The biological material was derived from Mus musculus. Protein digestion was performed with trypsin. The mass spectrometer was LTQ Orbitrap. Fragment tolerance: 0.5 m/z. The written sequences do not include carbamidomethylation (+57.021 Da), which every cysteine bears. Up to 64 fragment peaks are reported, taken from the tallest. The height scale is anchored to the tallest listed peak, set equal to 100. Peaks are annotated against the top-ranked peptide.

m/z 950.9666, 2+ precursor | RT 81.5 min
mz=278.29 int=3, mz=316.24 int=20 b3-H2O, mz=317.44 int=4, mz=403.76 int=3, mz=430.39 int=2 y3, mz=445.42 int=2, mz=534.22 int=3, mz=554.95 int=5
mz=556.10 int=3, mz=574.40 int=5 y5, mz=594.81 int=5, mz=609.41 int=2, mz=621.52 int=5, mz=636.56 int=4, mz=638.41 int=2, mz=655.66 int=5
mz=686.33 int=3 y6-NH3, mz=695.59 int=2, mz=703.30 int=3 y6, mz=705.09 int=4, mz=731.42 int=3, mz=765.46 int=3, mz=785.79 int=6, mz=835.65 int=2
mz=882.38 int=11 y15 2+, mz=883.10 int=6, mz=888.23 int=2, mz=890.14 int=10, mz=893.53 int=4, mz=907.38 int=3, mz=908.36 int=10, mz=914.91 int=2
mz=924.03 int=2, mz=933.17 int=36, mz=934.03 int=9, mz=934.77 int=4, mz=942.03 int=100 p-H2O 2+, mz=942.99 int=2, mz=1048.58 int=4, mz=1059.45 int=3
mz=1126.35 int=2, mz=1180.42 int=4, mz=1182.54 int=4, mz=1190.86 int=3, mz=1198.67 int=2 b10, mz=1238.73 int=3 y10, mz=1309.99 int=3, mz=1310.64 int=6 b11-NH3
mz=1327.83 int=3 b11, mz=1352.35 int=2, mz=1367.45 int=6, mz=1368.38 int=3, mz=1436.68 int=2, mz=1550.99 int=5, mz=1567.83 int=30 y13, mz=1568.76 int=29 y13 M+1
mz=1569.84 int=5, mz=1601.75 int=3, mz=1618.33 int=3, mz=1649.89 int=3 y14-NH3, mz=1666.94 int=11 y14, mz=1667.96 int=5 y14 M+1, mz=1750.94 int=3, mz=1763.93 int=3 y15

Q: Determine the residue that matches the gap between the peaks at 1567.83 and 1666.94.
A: Delta = 99.11; match: valine (V) (residue mass 99.07).

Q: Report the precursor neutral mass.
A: 1899.919 Da; that is (m/z − 1.00728) times 2.

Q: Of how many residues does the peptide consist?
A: The peptide has 16 residues.

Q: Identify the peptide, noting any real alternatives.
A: {"HPVSLEQYLMEGSYNK(+6)": "99%"}

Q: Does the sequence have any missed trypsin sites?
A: Count: 0.